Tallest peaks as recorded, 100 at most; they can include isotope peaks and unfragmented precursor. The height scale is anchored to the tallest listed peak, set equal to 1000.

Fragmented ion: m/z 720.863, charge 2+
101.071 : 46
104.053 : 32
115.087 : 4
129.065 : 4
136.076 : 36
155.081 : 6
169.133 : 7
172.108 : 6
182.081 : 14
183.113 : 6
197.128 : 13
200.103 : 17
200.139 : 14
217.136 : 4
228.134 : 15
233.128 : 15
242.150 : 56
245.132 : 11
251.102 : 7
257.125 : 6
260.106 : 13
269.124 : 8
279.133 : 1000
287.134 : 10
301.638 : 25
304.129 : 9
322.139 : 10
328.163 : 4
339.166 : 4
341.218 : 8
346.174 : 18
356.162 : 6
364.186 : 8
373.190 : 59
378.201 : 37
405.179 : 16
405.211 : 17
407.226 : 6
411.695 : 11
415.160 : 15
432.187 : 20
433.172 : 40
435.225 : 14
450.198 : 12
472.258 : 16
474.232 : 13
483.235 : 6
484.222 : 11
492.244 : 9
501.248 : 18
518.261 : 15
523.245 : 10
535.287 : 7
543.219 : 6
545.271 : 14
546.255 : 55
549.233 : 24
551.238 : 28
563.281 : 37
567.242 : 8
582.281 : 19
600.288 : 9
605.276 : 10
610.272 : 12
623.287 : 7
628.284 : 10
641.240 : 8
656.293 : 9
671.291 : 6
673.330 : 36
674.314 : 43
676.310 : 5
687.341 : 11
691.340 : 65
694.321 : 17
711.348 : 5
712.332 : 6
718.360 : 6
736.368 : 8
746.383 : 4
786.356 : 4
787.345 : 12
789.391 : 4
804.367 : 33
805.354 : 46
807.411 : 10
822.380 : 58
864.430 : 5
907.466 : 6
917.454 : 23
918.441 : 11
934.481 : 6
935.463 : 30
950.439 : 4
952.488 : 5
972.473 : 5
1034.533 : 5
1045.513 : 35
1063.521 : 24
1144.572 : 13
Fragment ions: 182.081 -> y1 | 279.133 -> y2 | 378.201 -> y3 | 200.103 -> b2 | 287.134 -> b3 | 450.198 -> b4 | 563.281 -> b5 | 691.340 -> b6 | 822.380 -> b7 | 935.463 -> b8 | 1063.521 -> b9 | 269.124 -> b3-H2O | 432.187 -> b4-H2O | 433.172 -> b4-NH3 | 545.271 -> b5-H2O | 546.255 -> b5-NH3 | 673.330 -> b6-H2O | 674.314 -> b6-NH3 | 804.367 -> b7-H2O | 805.354 -> b7-NH3 | 917.454 -> b8-H2O | 918.441 -> b8-NH3 | 1045.513 -> b9-H2O | 1144.572 -> b10-H2O | 101.071 -> a1 | 172.108 -> a2 | 535.287 -> a5 | 907.466 -> a8 | 169.133 -> int VP-CO | 197.128 -> int VP | 200.139 -> int QV-CO | 217.136 -> int ML-CO | 228.134 -> int QV | 242.150 -> int LQ | 245.132 -> int ML | 251.102 -> int SY | 260.106 -> int QM | 304.129 -> int ASY-H2O | 322.139 -> int ASY | 341.218 -> int LQV | 346.174 -> int SYL-H2O | 364.186 -> int SYL | 373.190 -> int LQM | 405.211 -> int YLQ | 435.225 -> int ASYL | 472.258 -> int MLQV | 492.244 -> int SYLQ | 501.248 -> int QMLQ | 104.053 -> immonium M | 136.076 -> immonium Y
Leading candidate: QASYLQMLQVPY - secure, 99%
Matched intensity: 82%
Bonds covered: 10 of 11
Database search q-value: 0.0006
Precursor neutral mass: 1439.711 Da
Order not shown by the fragments: Q1-A2

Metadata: Origin (species): Xenopus laevis. The sample: material: calvaria bone (frontoparietal); time: stage NF60 (metamorphic tadpole). The proteins were cleaved with trypsin. The instrument used was Q Exactive HF-X. Charge deconvolution was applied to those fragments whose charge was readable.